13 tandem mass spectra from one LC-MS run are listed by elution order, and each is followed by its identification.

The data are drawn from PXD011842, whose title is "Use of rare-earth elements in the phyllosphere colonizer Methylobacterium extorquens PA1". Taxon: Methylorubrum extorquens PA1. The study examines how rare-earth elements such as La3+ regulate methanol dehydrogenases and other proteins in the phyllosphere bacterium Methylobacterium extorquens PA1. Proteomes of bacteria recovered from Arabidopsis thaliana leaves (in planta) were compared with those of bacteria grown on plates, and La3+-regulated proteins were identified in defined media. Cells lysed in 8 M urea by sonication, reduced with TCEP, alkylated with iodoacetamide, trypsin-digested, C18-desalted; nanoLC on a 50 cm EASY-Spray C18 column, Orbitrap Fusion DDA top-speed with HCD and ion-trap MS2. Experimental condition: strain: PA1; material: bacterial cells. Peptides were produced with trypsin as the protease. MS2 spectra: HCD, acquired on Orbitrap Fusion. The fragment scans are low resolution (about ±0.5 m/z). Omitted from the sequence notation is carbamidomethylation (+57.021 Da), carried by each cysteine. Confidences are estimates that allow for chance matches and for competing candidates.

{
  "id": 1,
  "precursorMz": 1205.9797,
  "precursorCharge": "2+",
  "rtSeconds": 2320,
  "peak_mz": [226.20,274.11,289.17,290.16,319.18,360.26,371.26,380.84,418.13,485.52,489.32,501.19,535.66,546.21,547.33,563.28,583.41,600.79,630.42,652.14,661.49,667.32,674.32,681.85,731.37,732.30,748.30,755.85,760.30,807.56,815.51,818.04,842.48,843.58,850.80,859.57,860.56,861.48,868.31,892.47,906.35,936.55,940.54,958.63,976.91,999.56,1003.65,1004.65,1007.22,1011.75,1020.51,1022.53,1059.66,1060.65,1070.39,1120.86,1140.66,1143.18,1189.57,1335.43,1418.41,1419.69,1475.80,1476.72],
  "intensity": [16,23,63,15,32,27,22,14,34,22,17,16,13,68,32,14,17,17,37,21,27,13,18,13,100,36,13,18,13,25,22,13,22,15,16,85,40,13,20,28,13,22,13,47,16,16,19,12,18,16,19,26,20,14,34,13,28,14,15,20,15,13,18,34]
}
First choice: NGFDEDEEGDDETVQGQGAEGGR
Posterior probability: 0.99
Alternative assignments: none
Mods: none
Chemical formula: C94H139N29O46
Precursor mass error: +0.8 ppm
Explained intensity: 50%
Stretches of unproven order: N1-F3, D4-E5, D6-E7, D10-E12, G21-R23
Assigned peaks:
289.17  y3
418.13  y4
489.32  y5
546.21  y6
674.32  y7
731.37  y8
859.57  y9
958.63  y10
1059.66  y11
1418.41  y14
1475.80  y15
319.18  b3
563.28  b5
807.56  b7
936.55  b8
842.48  y9-NH3
940.54  y10-H2O
1335.43  b12-NH3
547.33  y6 iso1
732.30  y8 iso1
843.58  y9-NH3 iso1
860.56  y9 iso1
1060.65  y11 iso1

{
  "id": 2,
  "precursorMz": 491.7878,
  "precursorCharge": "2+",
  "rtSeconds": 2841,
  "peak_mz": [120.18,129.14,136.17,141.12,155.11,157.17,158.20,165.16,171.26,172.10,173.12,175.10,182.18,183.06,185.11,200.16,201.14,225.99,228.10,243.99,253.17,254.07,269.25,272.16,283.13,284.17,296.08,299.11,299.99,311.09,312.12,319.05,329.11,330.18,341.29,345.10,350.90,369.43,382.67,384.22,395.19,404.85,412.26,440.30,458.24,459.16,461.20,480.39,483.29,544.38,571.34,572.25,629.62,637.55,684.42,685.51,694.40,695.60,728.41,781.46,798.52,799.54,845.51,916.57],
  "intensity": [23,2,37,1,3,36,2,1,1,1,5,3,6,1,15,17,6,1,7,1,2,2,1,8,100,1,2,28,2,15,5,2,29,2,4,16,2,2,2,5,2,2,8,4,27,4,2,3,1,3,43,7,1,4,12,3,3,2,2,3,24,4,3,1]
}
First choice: AINLIEPGR
Posterior probability: 0.98
Alternative assignments: none
Mods: none
Chemical formula: C43H75N13O13
Precursor mass error: +0.3 ppm
Explained intensity: 48%
Stretches of unproven order: A1-I2, P7-G8
Assigned peaks:
175.10  y1
329.11  y3
458.24  y4
571.34  y5
684.42  y6
798.52  y7
185.11  b2
299.11  b3
412.26  b4
311.09  y3-H2O
440.30  y4-H2O
781.46  y7-NH3
157.17  a2
384.22  a4
459.16  y4 iso1
572.25  y5 iso1
685.51  y6 iso1
799.54  y7 iso1

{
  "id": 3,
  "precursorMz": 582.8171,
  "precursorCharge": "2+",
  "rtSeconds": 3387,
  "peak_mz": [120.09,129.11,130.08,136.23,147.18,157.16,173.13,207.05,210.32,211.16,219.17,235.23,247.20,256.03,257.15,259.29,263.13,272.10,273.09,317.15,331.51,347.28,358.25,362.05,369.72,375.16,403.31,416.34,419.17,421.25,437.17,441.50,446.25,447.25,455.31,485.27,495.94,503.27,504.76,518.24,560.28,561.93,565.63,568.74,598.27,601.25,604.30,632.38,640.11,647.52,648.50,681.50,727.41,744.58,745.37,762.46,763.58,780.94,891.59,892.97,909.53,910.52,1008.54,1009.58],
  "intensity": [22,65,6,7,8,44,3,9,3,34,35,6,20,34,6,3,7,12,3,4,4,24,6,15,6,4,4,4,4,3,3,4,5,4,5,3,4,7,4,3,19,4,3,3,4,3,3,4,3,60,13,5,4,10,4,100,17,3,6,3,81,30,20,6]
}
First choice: GVVFDSGGVSIK
Posterior probability: 0.99
Alternative assignments: none
Mods: none
Chemical formula: C52H85N13O17
Precursor mass error: +0.9 ppm
Explained intensity: 67%
Species: Methylorubrum extorquens
Stretches of unproven order: G1-V2, G8-V9, S10-I11
Assigned peaks:
147.18  y1
347.28  y3
503.27  y5
560.28  y6
647.52  y7
762.46  y8
909.53  y9
455.31  y9 2+
1008.54  y10
157.16  b2
256.03  b3
403.31  b4
518.24  b5
485.27  y5-H2O
891.59  y9-H2O
129.11  a2
120.09  imm(F)
648.50  y7 iso1
763.58  y8 iso1
910.52  y9 iso1
1009.58  y10 iso1

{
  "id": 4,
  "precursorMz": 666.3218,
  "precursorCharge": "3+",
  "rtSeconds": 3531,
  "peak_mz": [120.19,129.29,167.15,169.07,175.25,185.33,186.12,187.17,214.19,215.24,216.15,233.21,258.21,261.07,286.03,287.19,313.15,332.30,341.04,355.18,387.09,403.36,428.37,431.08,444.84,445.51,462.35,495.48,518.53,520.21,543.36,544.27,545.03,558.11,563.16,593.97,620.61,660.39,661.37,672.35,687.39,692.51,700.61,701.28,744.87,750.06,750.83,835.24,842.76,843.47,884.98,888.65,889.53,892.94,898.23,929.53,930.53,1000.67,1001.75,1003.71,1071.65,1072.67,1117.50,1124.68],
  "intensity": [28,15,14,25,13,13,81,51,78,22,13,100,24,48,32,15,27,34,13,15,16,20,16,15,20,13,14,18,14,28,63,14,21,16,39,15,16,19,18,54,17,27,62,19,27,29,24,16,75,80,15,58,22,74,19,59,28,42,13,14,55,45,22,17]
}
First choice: NVVWVCDPMHGNTIAAGR
Posterior probability: 0.90
Alternative assignments: none
Mods: only the fixed ones
Chemical formula: C85H133N27O25S2
Precursor mass error: +1.4 ppm
Explained intensity: 23%
Stretches of unproven order: N1-V2, P8-G17
Assigned peaks:
175.25  y1
1124.68  y11
563.16  y11 2+
620.61  y12 2+
700.61  y13 2+
750.06  y14 2+
842.76  y15 2+
214.19  b2
313.15  b3
186.12  a2
660.39  parent-H2O 3+

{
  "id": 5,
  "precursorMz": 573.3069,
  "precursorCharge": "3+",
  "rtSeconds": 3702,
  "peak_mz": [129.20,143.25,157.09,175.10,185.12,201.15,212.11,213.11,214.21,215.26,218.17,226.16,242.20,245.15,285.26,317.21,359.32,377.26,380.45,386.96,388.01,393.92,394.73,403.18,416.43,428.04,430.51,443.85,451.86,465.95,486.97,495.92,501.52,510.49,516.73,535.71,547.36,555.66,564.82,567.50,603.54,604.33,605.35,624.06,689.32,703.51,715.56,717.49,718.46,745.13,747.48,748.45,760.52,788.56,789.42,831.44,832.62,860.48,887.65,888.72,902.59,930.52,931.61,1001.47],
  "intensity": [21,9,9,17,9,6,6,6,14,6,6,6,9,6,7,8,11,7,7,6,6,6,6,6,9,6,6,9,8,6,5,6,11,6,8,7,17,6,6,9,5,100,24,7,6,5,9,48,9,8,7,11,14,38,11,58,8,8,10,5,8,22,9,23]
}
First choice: KAGGPYDAAVALGCVIR
Posterior probability: 0.99
Alternative assignments: none
Mods: only the fixed ones
Chemical formula: C75H124N22O22S
Precursor mass error: +0.4 ppm
Explained intensity: 62%
Species: Methylorubrum extorquens
Stretches of unproven order: K1-G3, G4-D7, C14-I16
Assigned peaks:
175.10  y1
547.36  y4
604.33  y5
717.49  y6
359.32  y6 2+
788.56  y7
887.65  y8
129.20  b3 2+
689.32  b7
831.44  b9
416.43  b9 2+
930.52  b10
465.95  b10 2+
1001.47  b11
501.52  b11 2+
157.09  y1-H2O
567.50  parent-H2O 3+
605.35  y5 iso1
718.46  y6 iso1
789.42  y7 iso1
832.62  b9 iso1
888.72  y8 iso1
931.61  b10 iso1

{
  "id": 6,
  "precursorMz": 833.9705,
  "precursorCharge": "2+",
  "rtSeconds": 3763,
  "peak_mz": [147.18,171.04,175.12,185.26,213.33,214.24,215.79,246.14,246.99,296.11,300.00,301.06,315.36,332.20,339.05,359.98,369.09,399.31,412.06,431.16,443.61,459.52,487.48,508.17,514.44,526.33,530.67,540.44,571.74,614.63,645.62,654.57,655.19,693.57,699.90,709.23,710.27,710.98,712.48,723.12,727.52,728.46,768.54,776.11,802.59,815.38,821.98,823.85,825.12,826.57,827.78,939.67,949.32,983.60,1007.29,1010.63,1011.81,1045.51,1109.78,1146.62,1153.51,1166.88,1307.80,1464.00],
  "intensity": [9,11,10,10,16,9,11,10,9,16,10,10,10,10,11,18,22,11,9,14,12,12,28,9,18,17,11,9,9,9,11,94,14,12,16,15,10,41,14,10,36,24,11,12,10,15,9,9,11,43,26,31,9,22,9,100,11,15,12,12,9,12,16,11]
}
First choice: MDLPTVAIVGRPNVGK
Posterior probability: 0.99
Alternative assignments: none
Mods: none
Chemical formula: C73H127N21O21S
Precursor mass error: +1.7 ppm
Explained intensity: 45%
Species: Methylorubrum extorquens
Stretches of unproven order: P4-T5, G10-R11, P12-V14
Assigned peaks:
147.18  y1
514.44  y5
727.52  y7
826.57  y8
939.67  y9
1010.63  y10
1109.78  y11
1307.80  y13
654.57  y13 2+
710.98  y14 2+
768.54  y15 2+
728.46  b7
1464.00  b14
399.31  y4-H2O
332.20  a3
825.12  parent-H2O 2+
1011.81  y10 iso1

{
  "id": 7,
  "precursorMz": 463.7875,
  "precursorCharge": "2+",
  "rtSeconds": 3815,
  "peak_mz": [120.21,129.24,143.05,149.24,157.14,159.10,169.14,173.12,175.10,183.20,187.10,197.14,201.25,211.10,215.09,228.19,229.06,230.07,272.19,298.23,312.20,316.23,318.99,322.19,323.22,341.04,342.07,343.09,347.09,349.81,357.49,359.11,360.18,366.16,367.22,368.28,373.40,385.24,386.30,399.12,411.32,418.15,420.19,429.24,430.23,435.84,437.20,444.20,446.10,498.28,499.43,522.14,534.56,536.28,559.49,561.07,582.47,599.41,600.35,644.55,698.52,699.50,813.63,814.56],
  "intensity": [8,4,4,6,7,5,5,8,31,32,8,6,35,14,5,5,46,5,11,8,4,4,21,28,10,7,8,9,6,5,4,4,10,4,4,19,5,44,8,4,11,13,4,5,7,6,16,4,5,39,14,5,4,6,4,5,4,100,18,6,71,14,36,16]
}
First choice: IDVTLPLR
Posterior probability: 0.99
Alternative assignments: none
Mods: none
Chemical formula: C42H75N11O12
Precursor mass error: +0.8 ppm
Explained intensity: 60%
Species: Methylorubrum extorquens
Stretches of unproven order: P6-L7
Assigned peaks:
175.10  y1
385.24  y3
498.28  y4
599.41  y5
698.52  y6
349.81  y6 2+
813.63  y7
229.06  b2
429.24  b4
157.14  y1-H2O
367.22  y3-H2O
368.28  y3-NH3
211.10  b2-H2O
201.25  a2
386.30  y3 iso1
499.43  y4 iso1
600.35  y5 iso1
699.50  y6 iso1
814.56  y7 iso1

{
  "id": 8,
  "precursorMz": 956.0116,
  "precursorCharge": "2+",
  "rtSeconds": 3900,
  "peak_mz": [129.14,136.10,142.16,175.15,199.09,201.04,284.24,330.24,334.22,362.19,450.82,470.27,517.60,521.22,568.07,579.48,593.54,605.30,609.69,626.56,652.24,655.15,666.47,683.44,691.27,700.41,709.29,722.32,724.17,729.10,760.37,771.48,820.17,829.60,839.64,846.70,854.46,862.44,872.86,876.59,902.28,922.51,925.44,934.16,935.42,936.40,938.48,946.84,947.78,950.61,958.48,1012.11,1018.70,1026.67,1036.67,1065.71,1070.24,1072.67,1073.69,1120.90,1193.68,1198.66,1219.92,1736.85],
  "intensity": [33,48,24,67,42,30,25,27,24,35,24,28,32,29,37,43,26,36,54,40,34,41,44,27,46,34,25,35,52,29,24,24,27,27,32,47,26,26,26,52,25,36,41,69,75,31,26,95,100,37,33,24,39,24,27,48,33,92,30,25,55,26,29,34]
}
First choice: VVYAYSRPEWTALVTR
Posterior probability: 0.99
Alternative assignments: none
Mods: none
Chemical formula: C89H135N23O24
Precursor mass error: +1.9 ppm
Explained intensity: 29%
Stretches of unproven order: A4-S6, P8-E9, T11-T15
Assigned peaks:
175.15  y1
846.70  y7
1072.67  y9
199.09  b2
362.19  b3
683.44  b6
839.64  b7
1065.71  b9
626.56  b10 2+
1736.85  b15
470.27  y4-H2O
829.60  y7-NH3
334.22  a3
946.84  parent-H2O 2+
136.10  imm(Y)
1073.69  y9 iso1

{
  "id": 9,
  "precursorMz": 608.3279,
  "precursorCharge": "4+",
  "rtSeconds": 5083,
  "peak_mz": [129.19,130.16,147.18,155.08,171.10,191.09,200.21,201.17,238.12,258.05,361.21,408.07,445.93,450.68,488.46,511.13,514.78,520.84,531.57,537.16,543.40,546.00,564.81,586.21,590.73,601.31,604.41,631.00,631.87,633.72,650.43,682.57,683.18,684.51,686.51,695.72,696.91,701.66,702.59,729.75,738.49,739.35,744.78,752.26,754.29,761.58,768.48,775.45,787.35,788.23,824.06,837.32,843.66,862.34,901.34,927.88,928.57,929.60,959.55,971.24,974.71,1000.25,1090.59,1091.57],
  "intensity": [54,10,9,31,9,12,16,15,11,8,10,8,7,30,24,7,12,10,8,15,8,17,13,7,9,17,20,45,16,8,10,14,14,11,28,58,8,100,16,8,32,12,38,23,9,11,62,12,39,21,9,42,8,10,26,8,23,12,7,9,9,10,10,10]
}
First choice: AGAEGPFKGLIEGIDLTERDLTK
Posterior probability: 0.99
Alternative assignments: none
Mods: none
Chemical formula: C107H176N28O36
Precursor mass error: +0.9 ppm
Explained intensity: 58%
Species: Methylorubrum extorquens
Stretches of unproven order: G9-L10, G13-I14, E18-D20, L21-T22
Assigned peaks:
147.18  y1
361.21  y3
761.58  y6
862.34  y7
488.46  y8 2+
1090.59  y9
546.00  y9 2+
631.00  y11 2+
695.72  y12 2+
752.26  y13 2+
837.32  y15 2+
901.34  y16 2+
601.31  y16 3+
974.71  y17 2+
650.43  y17 3+
682.57  y18 3+
701.66  y19 3+
744.78  y20 3+
768.48  y21 3+
787.35  y22 3+
129.19  b2
200.21  b3
928.57  b10
586.21  b12 2+
929.60  b10 iso1

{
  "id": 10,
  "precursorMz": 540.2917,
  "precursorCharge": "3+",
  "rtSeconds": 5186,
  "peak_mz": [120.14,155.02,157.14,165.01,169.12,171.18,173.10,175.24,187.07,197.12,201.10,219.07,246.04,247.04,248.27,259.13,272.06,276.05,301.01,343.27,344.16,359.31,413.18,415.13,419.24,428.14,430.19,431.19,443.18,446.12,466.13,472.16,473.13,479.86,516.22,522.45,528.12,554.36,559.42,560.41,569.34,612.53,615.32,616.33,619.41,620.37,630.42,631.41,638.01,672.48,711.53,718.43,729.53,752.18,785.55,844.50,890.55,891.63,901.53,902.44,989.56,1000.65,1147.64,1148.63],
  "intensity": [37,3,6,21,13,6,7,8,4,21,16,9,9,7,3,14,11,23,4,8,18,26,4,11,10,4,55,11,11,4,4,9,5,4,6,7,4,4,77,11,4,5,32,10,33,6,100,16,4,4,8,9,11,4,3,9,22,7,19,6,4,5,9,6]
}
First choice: FQPVFVGDVAEAIAR
Posterior probability: 0.99
Alternative assignments: none
Mods: none
Chemical formula: C75H115N19O21
Precursor mass error: +1.1 ppm
Explained intensity: 64%
Stretches of unproven order: F1-Q2, P3-V4, I13-A14
Assigned peaks:
175.24  y1
359.31  y3
430.19  y4
559.42  y5
630.42  y6
729.53  y7
844.50  y8
901.53  y9
1000.65  y10
1147.64  y11
672.48  y13 2+
276.05  b2
619.41  b5
718.43  b6
890.55  b8
989.56  b9
157.14  y1-H2O
711.53  y7-H2O
259.13  b2-NH3
120.14  imm(F)
431.19  y4 iso1
560.41  y5 iso1
620.37  b5 iso1
631.41  y6 iso1
891.63  b8 iso1
902.44  y9 iso1
1148.63  y11 iso1

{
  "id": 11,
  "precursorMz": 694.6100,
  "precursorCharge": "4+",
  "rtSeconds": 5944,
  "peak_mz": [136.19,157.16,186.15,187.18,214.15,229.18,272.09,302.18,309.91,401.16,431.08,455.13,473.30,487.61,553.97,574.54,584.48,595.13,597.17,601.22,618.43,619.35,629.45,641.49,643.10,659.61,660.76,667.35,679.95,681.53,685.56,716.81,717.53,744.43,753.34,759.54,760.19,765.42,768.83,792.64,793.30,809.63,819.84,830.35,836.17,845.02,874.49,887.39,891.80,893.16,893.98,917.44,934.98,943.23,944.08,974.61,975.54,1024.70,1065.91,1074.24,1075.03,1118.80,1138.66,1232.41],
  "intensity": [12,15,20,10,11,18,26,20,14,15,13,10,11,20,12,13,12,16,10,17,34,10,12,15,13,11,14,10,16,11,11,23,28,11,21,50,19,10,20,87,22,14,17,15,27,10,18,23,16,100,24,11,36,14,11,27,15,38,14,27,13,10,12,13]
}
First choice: VGDEVEVYVDRIENALGEAVISRDK
Posterior probability: 0.99
Alternative assignments: none
Mods: none
Chemical formula: C119H195N33O43
Precursor mass error: +0.8 ppm
Explained intensity: 40%
Species: Methylorubrum extorquens
Stretches of unproven order: V1-G2, V9-N14, E18-A19, I21-K25
Assigned peaks:
618.43  y5
309.91  y5 2+
717.53  y6
917.44  y8
974.61  y9
943.23  y17 2+
1024.70  y18 2+
1074.24  y19 2+
1138.66  y20 2+
759.54  y20 3+
792.64  y21 3+
157.16  b2
272.09  b3
401.16  b4
809.63  b14 2+
845.02  b15 2+
629.45  b6 or y17 3+
836.17  y15 2+ or b15-H2O 2+
136.19  imm(Y)
619.35  y5 iso1
975.54  y9 iso1

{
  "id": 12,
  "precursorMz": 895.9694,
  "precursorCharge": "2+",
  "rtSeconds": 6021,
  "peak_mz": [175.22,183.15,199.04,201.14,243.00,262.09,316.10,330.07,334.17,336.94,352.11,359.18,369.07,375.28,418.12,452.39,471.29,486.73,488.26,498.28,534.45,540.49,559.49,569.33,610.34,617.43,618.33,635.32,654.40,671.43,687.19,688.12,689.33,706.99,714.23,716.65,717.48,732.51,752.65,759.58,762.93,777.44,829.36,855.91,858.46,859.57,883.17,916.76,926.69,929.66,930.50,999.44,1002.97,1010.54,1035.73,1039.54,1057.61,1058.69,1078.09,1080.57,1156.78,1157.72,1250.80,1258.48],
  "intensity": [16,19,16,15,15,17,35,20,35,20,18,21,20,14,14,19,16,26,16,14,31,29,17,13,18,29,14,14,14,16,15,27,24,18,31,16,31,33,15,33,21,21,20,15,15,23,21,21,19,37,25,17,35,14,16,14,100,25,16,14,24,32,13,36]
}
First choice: FADEATVQAVAAEILSR
Posterior probability: 0.99
Alternative assignments: none
Mods: none
Chemical formula: C78H127N21O27
Precursor mass error: +1.8 ppm
Explained intensity: 38%
Species: Methylorubrum extorquens
Stretches of unproven order: F1-D3, E4-A5, A11-E13
Assigned peaks:
175.22  y1
262.09  y2
375.28  y3
488.26  y4
759.58  y7
858.46  y8
929.66  y9
1057.61  y10
1156.78  y11
334.17  b3
534.45  b5
635.32  b6
471.29  y4-NH3
671.43  y6-NH3
201.14  b2-H2O
316.10  b3-H2O
1157.72  b12-NH3
617.43  y5 or b6-H2O
930.50  y9 iso1
1058.69  y10 iso1

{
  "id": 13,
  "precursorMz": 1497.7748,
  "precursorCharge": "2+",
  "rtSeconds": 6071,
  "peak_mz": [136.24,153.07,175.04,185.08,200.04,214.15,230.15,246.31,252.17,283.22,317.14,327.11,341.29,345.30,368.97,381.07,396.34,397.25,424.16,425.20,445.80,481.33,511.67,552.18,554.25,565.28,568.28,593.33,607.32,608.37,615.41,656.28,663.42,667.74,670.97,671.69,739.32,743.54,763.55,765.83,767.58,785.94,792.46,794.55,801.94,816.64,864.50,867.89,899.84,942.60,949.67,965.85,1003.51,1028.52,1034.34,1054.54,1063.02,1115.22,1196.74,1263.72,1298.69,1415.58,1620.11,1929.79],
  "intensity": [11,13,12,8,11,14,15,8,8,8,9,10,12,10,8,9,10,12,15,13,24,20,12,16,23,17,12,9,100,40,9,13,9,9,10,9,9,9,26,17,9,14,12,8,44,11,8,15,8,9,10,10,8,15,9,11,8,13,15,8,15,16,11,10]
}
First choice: NLLPVQVLMGNSSFNTGTSISAGVPTYAR
Posterior probability: 0.90
Alternative assignments: none
Mods: none
Chemical formula: C131H212N36O42S
Precursor mass error: +2.3 ppm
Explained intensity: 27%
Stretches of unproven order: N1-L3, P4-G10, N11-S19, I20-A22, G23-V24, P25-Y27
Assigned peaks:
175.04  y1
246.31  y2
607.32  y5
763.55  y7
1034.34  y10
1929.79  y19
965.85  y19 2+
341.29  b3
200.04  a2
136.24  imm(Y)
608.37  y5 iso1